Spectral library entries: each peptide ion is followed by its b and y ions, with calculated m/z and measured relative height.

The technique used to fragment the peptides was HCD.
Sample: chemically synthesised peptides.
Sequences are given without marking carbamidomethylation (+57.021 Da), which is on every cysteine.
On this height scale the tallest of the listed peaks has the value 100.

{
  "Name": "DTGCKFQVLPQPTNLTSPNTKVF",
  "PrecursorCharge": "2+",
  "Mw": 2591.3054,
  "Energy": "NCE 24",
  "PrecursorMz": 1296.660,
  "data": {"393.250": [5, "y3"], "434.134": [6, "b4"], "494.297": [4, "y4"], "562.229": [9, "b5"], "705.393": [30, "y6"], "709.297": [15, "b6"], "792.425": [12, "y7"], "837.356": [20, "b7"], "893.473": [9, "y8"], "936.424": [49, "b8"], "1006.557": [6, "y9"], "1049.508": [100, "b9"], "1080.097": [7, "y19++"], "1164.586": [11, "b21++"], "1188.623": [17, "y21++"], "1214.120": [84, "b22++"], "1239.146": [43, "y22++"], "1274.620": [26, "b11"], "1318.700": [23, "y12"], "1543.812": [20, "y14"], "1656.896": [5, "y15"]}
}

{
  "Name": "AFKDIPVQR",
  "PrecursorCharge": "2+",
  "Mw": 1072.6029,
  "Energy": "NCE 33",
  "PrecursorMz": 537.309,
  "data": {"175.119": [42, "y1"], "219.113": [4, "b2"], "303.178": [5, "y2"], "347.208": [4, "b3"], "428.256": [29, "y7++"], "462.235": [25, "b4"], "499.299": [100, "y4"], "501.790": [11, "y8++"], "575.319": [8, "b5"], "612.383": [51, "y5"], "672.372": [16, "b6"], "727.410": [89, "y6"], "855.505": [33, "y7"]}
}

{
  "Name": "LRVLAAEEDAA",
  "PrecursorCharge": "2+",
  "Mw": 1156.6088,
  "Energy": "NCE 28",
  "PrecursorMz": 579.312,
  "data": {"161.092": [44, "y2"], "270.192": [9, "b2"], "276.119": [11, "y3"], "312.713": [4, "b6++"], "369.261": [6, "b3"], "377.235": [18, "b7++"], "405.162": [7, "y4"], "441.756": [25, "b8++"], "482.345": [42, "b4"], "499.269": [99, "b9++"], "534.204": [3, "y5"], "534.788": [15, "b10++"], "553.382": [49, "b5"], "605.241": [2, "y6"], "624.419": [68, "b6"], "676.278": [2, "y7"], "753.462": [74, "b7"], "882.504": [37, "b8"], "997.531": [100, "b9"], "1068.568": [9, "b10"]}
}

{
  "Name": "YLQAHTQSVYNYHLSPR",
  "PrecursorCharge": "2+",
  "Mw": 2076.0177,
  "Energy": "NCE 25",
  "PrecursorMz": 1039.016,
  "data": {"272.172": [26, "y2"], "359.204": [50, "y3"], "405.213": [19, "b3"], "472.288": [22, "y4"], "609.347": [24, "y5"], "613.309": [59, "b5"], "714.357": [46, "b6"], "772.410": [19, "y6"], "801.395": [52, "y13++"], "836.913": [74, "y14++"], "842.416": [24, "b7"], "886.453": [38, "y7"], "900.942": [85, "y15++"], "1028.516": [33, "b9"], "1049.516": [56, "y8"], "1235.617": [42, "y10"], "1363.675": [43, "y11"], "1464.723": [100, "y12"], "1601.782": [41, "y13"], "1718.828": [56, "b14"], "1805.861": [16, "b15"]}
}

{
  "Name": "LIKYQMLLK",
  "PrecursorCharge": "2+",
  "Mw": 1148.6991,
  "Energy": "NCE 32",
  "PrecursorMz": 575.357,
  "data": {"147.113": [46, "y1"], "227.175": [16, "b2"], "260.197": [22, "y2"], "355.270": [2, "b3"], "373.281": [8, "y3"], "389.220": [2, "b6++"], "462.273": [77, "y7++"], "504.321": [12, "y4"], "518.334": [4, "b4"], "518.815": [21, "y8++"], "632.380": [18, "y5"], "646.392": [4, "b5"], "777.433": [30, "b6"], "795.443": [85, "y6"], "890.517": [9, "b7"], "923.538": [100, "y7"], "1003.601": [2, "b8"], "1036.622": [7, "y8"]}
}

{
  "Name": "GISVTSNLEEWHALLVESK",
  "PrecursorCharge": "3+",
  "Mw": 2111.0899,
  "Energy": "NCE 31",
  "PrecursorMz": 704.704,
  "data": {"147.113": [24, "y1"], "171.113": [39, "b2"], "234.145": [42, "y2"], "258.145": [34, "b3"], "363.187": [22, "y3"], "448.764": [3, "y8++"], "462.256": [16, "y4"], "541.803": [4, "y9++"], "575.340": [13, "y5"], "606.325": [4, "y10++"], "670.846": [11, "y11++"], "688.424": [13, "y6"], "727.388": [14, "y12++"], "759.461": [22, "y7"], "784.409": [30, "y13++"], "827.925": [36, "y14++"], "878.449": [100, "y15++"], "896.520": [22, "y8"], "927.983": [18, "y16++"], "971.499": [38, "y17++"], "1082.599": [18, "y9"], "1340.684": [13, "y11"]}
}

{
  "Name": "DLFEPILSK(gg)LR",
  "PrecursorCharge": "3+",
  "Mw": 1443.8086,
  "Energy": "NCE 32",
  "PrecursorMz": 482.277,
  "data": {"175.119": [9, "y1"], "229.118": [22, "b2"], "288.203": [11, "y2"], "309.190": [3, "y4++"], "365.732": [5, "y5++"], "376.187": [8, "b3"], "422.274": [2, "y6++"], "470.801": [68, "y7++"], "505.229": [7, "b4"], "530.341": [14, "y3"], "602.282": [5, "b5"], "617.373": [86, "y4"], "715.366": [2, "b6"], "730.457": [100, "y5"], "843.541": [18, "y6"], "940.594": [51, "y7"], "1069.636": [1, "y8"]}
}

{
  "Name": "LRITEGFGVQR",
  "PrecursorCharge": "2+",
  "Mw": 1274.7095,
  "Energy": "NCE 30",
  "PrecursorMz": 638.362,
  "data": {"175.119": [84, "y1"], "270.192": [35, "b2"], "303.178": [7, "y2"], "383.277": [5, "b3"], "459.267": [7, "y4"], "581.820": [14, "y10++"], "606.336": [17, "y5"], "613.367": [54, "b5"], "663.357": [84, "y6"], "670.388": [8, "b6"], "792.400": [36, "y7"], "817.457": [14, "b7"], "874.478": [45, "b8"], "893.448": [74, "y8"], "973.547": [52, "b9"], "1006.532": [100, "y9"], "1101.605": [56, "b10"]}
}

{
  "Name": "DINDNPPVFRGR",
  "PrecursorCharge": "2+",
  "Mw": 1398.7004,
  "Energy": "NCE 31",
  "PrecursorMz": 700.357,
  "data": {"229.118": [6, "b2"], "232.140": [5, "y2"], "343.161": [3, "b3"], "366.219": [2, "y6++"], "414.746": [33, "y7++"], "458.188": [4, "b4"], "471.767": [100, "y8++"], "529.281": [4, "y9++"], "535.310": [1, "y4"], "572.231": [3, "b5"], "586.302": [7, "y10++"], "642.844": [44, "y11++"], "731.431": [6, "y6"], "828.484": [9, "y7"], "942.527": [1, "y8"]}
}